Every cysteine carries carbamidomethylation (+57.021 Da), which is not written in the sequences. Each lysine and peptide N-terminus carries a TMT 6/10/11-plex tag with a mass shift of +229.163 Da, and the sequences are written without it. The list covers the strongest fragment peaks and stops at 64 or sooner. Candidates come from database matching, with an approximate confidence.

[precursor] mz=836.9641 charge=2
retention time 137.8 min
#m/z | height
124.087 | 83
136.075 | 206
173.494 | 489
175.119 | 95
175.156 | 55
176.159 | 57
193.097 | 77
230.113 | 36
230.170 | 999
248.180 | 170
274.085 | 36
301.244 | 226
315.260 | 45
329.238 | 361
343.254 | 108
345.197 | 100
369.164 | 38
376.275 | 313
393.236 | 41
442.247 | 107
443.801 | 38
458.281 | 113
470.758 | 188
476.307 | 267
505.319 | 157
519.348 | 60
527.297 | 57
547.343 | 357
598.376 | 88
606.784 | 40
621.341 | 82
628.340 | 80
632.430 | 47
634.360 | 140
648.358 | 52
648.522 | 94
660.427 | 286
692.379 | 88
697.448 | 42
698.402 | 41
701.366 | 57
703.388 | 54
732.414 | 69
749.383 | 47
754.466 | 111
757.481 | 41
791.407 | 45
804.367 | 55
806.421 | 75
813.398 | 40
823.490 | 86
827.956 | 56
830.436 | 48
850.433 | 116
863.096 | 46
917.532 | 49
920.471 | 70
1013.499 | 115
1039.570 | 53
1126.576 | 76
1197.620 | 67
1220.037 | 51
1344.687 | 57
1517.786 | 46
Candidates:
1. VFALYTDEEK, secure
Chemical formula: C72[13C]8H123N13[15N]2O23; Precursor mass error: +0.7 ppm; Matched intensity: 55%; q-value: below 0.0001; Neutral mass: 1671.914 Da; Residues the ladder does not order: none
Fragment matches: 376.275 (y1), 505.319 (y2), 634.360 (y3), 749.383 (y4), 850.433 (y5), 1013.499 (y6), 1126.576 (y7), 1197.620 (y8), 1344.687 (y9), 329.238 (b1), 476.307 (b2), 547.343 (b3), 660.427 (b4), 823.490 (b5), 1039.570 (b7), 301.244 (a1), 519.348 (a3), 632.430 (a4), 827.956 (precursor-H2O(2+)), 136.075 (immonium Y), 230.170 (tag ion)
Probably mixed in: IPSAVGYQPTLATDM[Oxidation]GTMQER (3+, m/z 837.75): 175.119 (y1), 598.376 (b4), 697.448 (b5), 754.466 (b6), 917.532 (b7)

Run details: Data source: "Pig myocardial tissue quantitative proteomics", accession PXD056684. This sample is of Sus scrofa domesticus origin. Proteolysis: trypsin. Acquisition: HCD on Orbitrap Fusion.